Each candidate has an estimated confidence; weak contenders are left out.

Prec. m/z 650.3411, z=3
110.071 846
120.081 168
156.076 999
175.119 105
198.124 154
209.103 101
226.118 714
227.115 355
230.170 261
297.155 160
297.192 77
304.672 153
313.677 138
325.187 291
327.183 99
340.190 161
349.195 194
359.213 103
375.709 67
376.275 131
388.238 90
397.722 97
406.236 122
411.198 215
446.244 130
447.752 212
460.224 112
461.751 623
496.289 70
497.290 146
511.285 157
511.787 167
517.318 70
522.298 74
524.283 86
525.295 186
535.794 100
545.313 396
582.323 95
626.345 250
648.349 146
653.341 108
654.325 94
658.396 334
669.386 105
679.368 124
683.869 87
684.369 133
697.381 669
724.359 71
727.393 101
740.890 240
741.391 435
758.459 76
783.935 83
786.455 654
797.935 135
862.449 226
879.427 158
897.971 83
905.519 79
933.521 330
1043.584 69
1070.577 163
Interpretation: [TMT6plex]-ESVLQFHPQANIEAH
Estimated confidence: 99%
Chemical formula: C84[13C]4H134N23[15N]O26
Calculated monoisotopic mass: 1948.0006 Da
Precursor mass error: +0.5 ppm
Measured neutral mass: 1948.001 Da
Labelled peaks: y1+ +H = 156.076 | y2+ +A = 227.115 | y6+ = 654.325 | y8+ +PQ = 879.427 | b1+ +[TMT6plex]-E = 359.213 | b2+ +S = 446.244 | b3+ +V = 545.313 | b4+ +L = 658.396 | b5+ +Q = 786.455 | b6+ +F = 933.521 | b7+ +H = 1070.577 | b7++ = 535.794 | b9++ +PQ = 648.349 | b10++ +A = 683.869 | b11++ +N = 740.890 | y2-H2O+ = 209.103 | y4-H2O++ = 226.118 | a3+ = 517.318 | a5+ = 758.459 | internal PQA = 297.155 | internal PQAN = 411.198 | internal PQANI = 524.283 | imm(H) = 110.071 | imm(F) = 120.081 | cleaved tag = 230.170 | b10++ isotope = 684.369

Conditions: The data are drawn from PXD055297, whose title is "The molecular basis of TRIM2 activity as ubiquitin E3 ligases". Organisms in this study: Homo sapiens and Mus musculus. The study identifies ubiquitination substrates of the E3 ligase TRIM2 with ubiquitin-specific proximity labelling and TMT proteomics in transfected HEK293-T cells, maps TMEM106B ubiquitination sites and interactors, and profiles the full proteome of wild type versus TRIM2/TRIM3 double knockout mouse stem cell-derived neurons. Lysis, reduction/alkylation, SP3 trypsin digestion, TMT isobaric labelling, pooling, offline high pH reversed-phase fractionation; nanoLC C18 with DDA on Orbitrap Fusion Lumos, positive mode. The sample: method: TMT isobaric labelling, high pH reversed-phase fractionation, nanoLC-MS/MS DDA; fraction: fraction 10. Protein digestion was performed with trypsin. Which fragmentation method? HCD.